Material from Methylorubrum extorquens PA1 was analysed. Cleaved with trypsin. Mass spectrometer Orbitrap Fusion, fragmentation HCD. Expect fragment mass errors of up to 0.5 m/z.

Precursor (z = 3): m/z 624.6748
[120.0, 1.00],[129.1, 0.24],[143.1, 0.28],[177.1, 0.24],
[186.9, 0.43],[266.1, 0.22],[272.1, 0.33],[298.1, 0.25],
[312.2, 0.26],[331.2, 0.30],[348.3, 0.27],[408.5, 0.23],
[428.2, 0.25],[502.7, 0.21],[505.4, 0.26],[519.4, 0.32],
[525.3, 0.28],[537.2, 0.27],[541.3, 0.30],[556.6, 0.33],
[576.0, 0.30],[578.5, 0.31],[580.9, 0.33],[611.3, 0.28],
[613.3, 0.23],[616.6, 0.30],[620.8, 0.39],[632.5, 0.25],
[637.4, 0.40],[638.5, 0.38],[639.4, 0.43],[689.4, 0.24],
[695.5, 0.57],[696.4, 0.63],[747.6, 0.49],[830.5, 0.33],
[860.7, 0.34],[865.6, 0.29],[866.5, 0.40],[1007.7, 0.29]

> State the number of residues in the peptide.
18 residues in total.

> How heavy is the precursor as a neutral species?
1871.003 Da; that is (m/z − 1.00728) times 3.

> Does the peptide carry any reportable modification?
No, nothing to report.

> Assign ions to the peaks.
331.2 → y3 +SPK
519.4 → y5 +GM
632.5 → y6 +L
747.6 → y7 +D
860.7 → y8 +L
1007.7 → y9 +F
525.3 → b5
695.5 → b7 +LG
348.3 → b7 2+
865.6 → b9 +IG
620.8 → b12 2+ +FLD
120.0 → immonium F

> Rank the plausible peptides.
RAAEPLGIGFLDLGMSPK, probability 0.99

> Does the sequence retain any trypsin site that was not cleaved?
missed=1; after R1.

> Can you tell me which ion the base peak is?
At m/z 120.0 the ion is immonium F, which denotes the immonium ion of phenylalanine.